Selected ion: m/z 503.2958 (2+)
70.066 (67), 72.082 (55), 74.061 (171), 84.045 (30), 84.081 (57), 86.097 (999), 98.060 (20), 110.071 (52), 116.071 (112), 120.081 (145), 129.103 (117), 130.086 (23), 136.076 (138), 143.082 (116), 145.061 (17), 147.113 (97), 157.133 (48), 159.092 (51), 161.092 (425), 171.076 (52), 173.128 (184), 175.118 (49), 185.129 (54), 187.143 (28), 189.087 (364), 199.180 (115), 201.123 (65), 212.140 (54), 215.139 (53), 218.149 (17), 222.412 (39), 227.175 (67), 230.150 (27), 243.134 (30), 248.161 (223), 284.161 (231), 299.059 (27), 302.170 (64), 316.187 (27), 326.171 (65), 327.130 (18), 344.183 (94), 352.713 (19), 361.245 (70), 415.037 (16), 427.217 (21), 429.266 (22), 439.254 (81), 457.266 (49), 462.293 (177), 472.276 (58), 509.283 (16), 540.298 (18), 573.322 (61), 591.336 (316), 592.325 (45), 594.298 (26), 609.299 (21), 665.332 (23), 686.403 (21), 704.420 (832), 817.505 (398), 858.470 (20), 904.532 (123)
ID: TSILETITK (99%)
PTMs: none
Monoisotopic mass: 1004.5754 Da
Error: +1.7 ppm
Explained intensity: 80%
Bond coverage: 8 of 8
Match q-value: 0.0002
Protein match: Thioredoxin domain-containing protein (SMACR_01003, A0A8S8ZHF7)
Protein's organism: Sordaria macrospora
Precursor neutral mass: 1004.577 Da
Residues the ladder does not order: none
Peak identities:
147.113,y_1
248.161,y_2
361.245,y_3
462.293,y_4
591.336,y_5
704.420,y_6
352.713,y_6++
817.505,y_7
904.532,y_8
189.087,b_2
302.170,b_3
129.103,y_1-H2O
130.086,y_1-NH3
230.150,y_2-H2O
573.322,y_5-H2O
686.403,y_6-H2O
171.076,b_2-H2O
284.161,b_3-H2O
74.061,a_1
161.092,a_2
173.128,internal SI-CO
187.143,internal TI-CO
199.180,internal IL-CO
201.123,internal SI
215.139,internal TI
227.175,internal IL
243.134,internal LE
316.187,internal TIT
326.171,internal LET-H2O
344.183,internal LET
457.266,internal ILET
84.045,imm. E-H2O
84.081,imm. K-NH3
86.097,imm. L/I

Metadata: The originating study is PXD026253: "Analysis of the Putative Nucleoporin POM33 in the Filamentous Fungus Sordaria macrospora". Source species: Sordaria macrospora. Conditions of this sample: material: mycelium; medium: biomalt maize medium (BMM), liquid; time: 3 days growth; extract: anti-TagRFP-T pulldown, in-gel tryptic digest. The sample was digested using trypsin. The instrument was Q Exactive HF. Charge deconvolution was applied to those fragments whose charge was readable.